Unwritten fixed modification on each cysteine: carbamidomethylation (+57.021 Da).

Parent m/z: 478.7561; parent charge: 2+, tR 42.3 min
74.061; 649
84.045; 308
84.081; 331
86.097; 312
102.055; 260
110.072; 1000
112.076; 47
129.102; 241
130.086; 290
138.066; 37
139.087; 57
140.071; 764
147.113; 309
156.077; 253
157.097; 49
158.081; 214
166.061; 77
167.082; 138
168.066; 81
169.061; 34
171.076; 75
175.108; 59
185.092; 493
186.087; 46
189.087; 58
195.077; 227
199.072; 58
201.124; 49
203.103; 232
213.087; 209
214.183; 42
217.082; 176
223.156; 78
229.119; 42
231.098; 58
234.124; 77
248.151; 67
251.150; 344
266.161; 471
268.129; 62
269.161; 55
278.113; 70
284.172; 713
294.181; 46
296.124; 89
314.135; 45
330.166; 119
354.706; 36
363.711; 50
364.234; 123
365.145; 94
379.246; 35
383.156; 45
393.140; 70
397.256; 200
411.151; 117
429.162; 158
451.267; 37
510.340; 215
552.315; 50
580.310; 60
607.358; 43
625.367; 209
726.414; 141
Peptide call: ETTDLLHK, probability 99%
Elemental formula: C41H69N11O15
Intensity explained: 68%
Cleavages seen: 6 of 7
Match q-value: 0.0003
Species: Staphylococcus aureus
Measured neutral mass: 955.498 Da
Residues whose order the peaks leave open: E1-T2
Annotation: 74.061 T immonium, 84.045 E-H2O immonium, 84.081 K-NH3 immonium, 86.097 L/I immonium, 102.055 a1, 110.072 H immonium, 129.102 y1-H2O, 130.086 y1-NH3, 147.113 y1, 189.087 int TD-CO, 199.072 int TD-H2O, 201.124 int DL-CO, 203.103 a2, 213.087 b2-H2O, 217.082 int TD, 223.156 int LH-CO, 229.119 int DL, 231.098 b2, 251.150 int LH, 266.161 y2-H2O, 284.172 y2, 314.135 b3-H2O, 330.166 int TDL, 354.706 y6-H2O 2+, 363.711 y6 2+, 364.234 int LLH, 379.246 y3-H2O, 397.256 y3, 429.162 b4-H2O, 510.340 y4, 607.358 y5-H2O, 625.367 y5, 726.414 y6

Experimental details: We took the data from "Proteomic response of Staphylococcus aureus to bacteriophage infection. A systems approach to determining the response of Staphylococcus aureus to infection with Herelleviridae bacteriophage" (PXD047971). Sample: Staphylococcus aureus. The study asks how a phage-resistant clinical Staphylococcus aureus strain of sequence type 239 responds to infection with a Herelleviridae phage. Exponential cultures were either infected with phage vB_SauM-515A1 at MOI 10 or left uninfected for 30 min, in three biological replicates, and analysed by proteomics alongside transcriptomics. Sample conditions: strain: SA191REV (sequence type 239); material: cells; medium: LB. Protease used: trypsin. Data acquired on Q Exactive HF.